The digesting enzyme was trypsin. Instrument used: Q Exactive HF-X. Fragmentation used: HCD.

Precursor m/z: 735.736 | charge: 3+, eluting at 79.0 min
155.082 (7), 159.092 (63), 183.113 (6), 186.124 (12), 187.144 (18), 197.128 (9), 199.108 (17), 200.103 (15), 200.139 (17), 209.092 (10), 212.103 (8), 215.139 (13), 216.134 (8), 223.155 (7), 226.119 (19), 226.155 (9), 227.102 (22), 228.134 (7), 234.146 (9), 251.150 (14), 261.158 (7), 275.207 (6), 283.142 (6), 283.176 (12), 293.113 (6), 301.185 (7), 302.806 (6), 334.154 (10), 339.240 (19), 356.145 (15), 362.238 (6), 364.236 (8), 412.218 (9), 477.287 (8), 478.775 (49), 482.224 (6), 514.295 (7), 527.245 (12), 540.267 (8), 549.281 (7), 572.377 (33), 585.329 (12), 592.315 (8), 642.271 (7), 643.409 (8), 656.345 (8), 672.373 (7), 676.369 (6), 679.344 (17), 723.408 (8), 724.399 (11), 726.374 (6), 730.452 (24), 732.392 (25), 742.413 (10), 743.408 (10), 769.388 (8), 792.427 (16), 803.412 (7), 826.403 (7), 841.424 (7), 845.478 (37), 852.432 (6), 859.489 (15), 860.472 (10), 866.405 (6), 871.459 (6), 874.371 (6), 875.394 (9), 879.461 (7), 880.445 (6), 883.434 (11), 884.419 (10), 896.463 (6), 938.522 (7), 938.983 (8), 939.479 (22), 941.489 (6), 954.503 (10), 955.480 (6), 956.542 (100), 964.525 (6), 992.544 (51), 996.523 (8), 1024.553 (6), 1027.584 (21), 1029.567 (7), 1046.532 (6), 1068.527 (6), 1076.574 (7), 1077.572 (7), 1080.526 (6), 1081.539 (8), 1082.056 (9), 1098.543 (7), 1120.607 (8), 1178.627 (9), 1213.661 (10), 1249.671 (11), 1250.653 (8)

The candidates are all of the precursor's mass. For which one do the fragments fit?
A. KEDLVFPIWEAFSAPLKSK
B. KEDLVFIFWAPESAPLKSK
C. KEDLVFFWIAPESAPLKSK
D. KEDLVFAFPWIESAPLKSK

The answer is KEDLVFIFWAPESAPLKSK, option B.

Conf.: 99%
Explained peaks: 159.092 = immonium W, 199.108 = int(PE-CO), 209.092 = int(PE-H2O), 216.134 = y2-H2O, 227.102 = int(PE), 234.146 = y2, 261.158 = int(FI), 334.154 = int(FW), 339.240 = int(PLK), 356.145 = b3-NH3, 362.238 = y3, 478.775 = y9^2, 482.224 = int(PESAP), 514.295 = y10^2, 572.377 = y5, 585.329 = b5, 643.409 = y6, 730.452 = y7, 732.392 = b6, 845.478 = b7, 859.489 = y8, 860.472 = y15^2, 938.522 = y9-H2O, 956.542 = y9, 992.544 = b8, 1027.584 = y10, 1178.627 = b9, 1213.661 = y11, 1249.671 = b10
Probable co-eluting peptide: QSKPVTTPEEIAQVATISANGDKDIGNIISDAMKK, 5+, precursor 734.79. Ions: 275.207 = y2, 477.287 = y4, 592.315 = y5, 679.344 = y6, 742.413 = b7, 792.427 = y7, 1076.574 = y10